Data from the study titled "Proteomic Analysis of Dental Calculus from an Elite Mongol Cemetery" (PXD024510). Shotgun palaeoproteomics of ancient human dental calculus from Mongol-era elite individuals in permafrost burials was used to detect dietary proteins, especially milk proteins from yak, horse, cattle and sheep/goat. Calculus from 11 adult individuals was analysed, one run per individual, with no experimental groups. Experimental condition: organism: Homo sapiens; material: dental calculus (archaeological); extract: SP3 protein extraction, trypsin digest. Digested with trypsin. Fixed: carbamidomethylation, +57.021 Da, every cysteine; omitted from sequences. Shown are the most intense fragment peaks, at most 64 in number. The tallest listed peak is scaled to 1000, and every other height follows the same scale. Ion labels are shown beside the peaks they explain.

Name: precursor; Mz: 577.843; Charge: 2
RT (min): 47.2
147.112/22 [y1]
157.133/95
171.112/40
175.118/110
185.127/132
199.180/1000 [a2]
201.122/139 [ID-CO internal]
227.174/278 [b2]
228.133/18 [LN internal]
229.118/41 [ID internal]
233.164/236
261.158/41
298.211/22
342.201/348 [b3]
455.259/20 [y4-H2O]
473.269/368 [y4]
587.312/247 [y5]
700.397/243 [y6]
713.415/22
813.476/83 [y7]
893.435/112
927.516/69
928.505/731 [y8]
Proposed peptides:
1) LIDILNPTQK - low, 50%
2) LIDIINPTQK - low, 50%
Leucine and isoleucine cannot be told apart here.